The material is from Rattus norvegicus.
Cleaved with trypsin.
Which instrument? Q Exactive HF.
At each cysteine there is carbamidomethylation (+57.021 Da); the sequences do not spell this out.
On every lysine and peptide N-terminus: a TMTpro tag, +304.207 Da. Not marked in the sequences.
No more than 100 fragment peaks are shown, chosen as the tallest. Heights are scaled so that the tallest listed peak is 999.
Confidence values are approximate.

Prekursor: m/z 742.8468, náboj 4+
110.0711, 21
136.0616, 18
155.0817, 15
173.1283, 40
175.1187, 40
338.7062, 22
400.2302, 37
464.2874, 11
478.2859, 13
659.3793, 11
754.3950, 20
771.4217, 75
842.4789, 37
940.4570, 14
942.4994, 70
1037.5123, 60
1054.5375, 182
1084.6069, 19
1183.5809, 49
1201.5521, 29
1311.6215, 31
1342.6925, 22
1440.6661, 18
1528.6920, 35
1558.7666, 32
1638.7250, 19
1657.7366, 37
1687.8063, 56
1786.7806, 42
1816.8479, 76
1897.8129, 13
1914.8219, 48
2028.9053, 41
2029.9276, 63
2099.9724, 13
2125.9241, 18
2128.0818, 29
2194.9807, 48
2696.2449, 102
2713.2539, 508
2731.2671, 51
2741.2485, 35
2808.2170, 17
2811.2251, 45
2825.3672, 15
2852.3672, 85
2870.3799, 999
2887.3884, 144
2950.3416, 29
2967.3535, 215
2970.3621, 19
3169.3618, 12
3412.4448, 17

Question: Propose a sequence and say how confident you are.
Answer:
1. SQRPS(+79.97)LEEESEEEPGEGGTRPGAR - highly likely, 95%

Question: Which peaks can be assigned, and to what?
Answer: 175.12 (y1); 338.71 (b3 2+); 400.23 (y4); 478.29 (b6-H3PO4 2+); 659.38 (b3-NH3); 754.40 (y8-NH3); 771.42 (y8); 842.48 (b5-H3PO4); 940.46 (b5); 1037.51 (y11-NH3); 1054.54 (y11); 1084.61 (b7-H3PO4); 1183.58 (y12); 1311.62 (b8); 1342.69 (b9-H3PO4); 1440.67 (b9); 1528.69 (y15); 1558.77 (b11-H3PO4); 1638.73 (b11-H2O); 1657.74 (y16); 1687.81 (b12-H3PO4); 1786.78 (y17); 1816.85 (b13-H3PO4); 1897.81 (b13-NH3); 1914.82 (b13); 2028.91 (y19); 2099.97 (b16-H3PO4); 2194.98 (y21-H3PO4); 2696.24 (b23-H3PO4)

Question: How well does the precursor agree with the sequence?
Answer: Theory gives m/z 742.8456; the error is then +1.6 ppm.

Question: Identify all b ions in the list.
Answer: b3, b5, b8, b9 and b13.

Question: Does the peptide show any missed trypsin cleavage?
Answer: No, none.

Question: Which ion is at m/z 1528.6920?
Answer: The ion y15 accounts for m/z 1528.6920: the last 15 residues (SEEEPGEGGTRPGAR), charge 1+.